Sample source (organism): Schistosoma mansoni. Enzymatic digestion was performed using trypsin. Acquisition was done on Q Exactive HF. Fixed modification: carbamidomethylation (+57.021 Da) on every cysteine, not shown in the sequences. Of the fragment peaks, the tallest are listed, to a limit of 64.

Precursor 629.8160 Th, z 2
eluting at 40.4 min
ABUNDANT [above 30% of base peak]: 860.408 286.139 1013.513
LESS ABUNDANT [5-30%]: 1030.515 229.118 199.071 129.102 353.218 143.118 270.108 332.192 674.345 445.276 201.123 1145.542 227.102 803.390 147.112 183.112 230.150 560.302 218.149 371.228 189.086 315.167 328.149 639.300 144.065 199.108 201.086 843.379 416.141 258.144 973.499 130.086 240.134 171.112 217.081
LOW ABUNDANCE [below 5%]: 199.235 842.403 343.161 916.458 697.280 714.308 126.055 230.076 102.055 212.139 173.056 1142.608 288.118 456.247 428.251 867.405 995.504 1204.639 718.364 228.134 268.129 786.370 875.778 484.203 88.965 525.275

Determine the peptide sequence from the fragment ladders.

In neutral form, the 2+ precursor at m/z 629.8160 has a mass of 1257.617 Da.

Beginning at water plus a proton (19.018), read the y ions from the C-terminus:
y1 147.112: +128.094 = K
y2 218.149: +71.037 = A
y3 332.192: +114.043 = N
y4 445.276: +113.084 = L/I
y5 560.302: +115.026 = D
y6 674.345: +114.043 = N
y7 803.390: +129.045 = E
y8 860.408: +57.018 = G
y9 973.499: +113.091 = L/I
y10 1030.515: +57.016 = G
y11 1145.542: +115.027 = D
The last y ion falls 113.08 short of MH+, which corresponds to L/I

b series, reading in from the N-terminus, initial value a proton (1.007):
b2 229.118: +228.111 = a gap that may be D + L/I, or E + V, or M + P (this step gives no order)
b3 286.139: +57.021 = G
b5 456.247: +170.108 = a gap that may be A + V, or G + L/I (this step gives no order)

The match is the peptide LDGLGENDLNAK. Its calculated mass is 1257.620 Da. Caveat: nothing in these steps tells L from I.

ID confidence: 0.99
Interpreted peaks:
102.06,imm E
129.10,y1-H2O
130.09,y1-NH3
143.12,int GL-CO
147.11,y1
171.11,int GL
173.06,int DG
201.12,a2
218.15,y2
228.13,int LN
229.12,b2
230.08,int ND
258.14,a3
268.13,b3-H2O
286.14,b3
315.17,y3-NH3
332.19,y3
343.16,int NDL
416.14,int GEND
428.25,y4-NH3
445.28,y4
456.25,b5
560.30,y5
674.35,y6
803.39,y7
842.40,y8-H2O
843.38,y8-NH3
860.41,y8
973.50,y9
1030.52,y10
1145.54,y11
Further peaks fit a co-eluting peptide: DTAEPETKPPTLDDVEK/3 at m/z 628.97, with b2 217.08, b3 288.12, y6 718.36, y8 916.46, y9 1013.51